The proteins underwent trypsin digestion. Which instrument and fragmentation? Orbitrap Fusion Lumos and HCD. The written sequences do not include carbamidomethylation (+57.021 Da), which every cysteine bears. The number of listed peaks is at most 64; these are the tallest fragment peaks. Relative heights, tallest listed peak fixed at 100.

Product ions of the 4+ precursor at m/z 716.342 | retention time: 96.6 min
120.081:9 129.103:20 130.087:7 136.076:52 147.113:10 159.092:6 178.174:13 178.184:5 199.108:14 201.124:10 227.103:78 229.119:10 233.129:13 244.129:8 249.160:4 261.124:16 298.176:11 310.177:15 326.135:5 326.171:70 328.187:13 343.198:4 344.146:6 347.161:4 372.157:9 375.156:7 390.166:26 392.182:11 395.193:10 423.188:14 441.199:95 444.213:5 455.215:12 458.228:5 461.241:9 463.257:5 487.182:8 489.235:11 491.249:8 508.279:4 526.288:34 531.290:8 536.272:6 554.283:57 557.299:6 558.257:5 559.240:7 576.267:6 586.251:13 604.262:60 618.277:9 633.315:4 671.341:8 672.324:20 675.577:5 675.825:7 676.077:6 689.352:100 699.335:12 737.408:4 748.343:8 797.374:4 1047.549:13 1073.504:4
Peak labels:
y1-18: 129.103
y1-17: 130.087
Y immonium: 136.076
y1: 147.113
W immonium: 159.092
a2: 233.129
internal VGS: 244.129
b2: 261.124
internal PTV: 298.176
y2: 310.177
internal EVD-18: 326.135
internal PEV: 326.171
internal VDL: 328.187
internal EVD: 344.146
b3-18: 372.157
b3: 390.166
internal PEVD: 441.199
a4: 461.241
b4: 489.235
internal PEVDL: 554.283
a5: 576.267
b5-18: 586.251
b5: 604.262
y24^4: 675.577
y24^4+i: 675.825
y24^4+2i: 676.077
b6-18: 699.335
y19^2: 1073.504
Likeliest peptide: YPEVDLPTVGSMLSIWADRPSAEYK plus a calcium ion in place of two protons (+37.947 Da), site not determined (40%) or another sequence or form (60%)
Precursor neutral mass: 2861.339 Da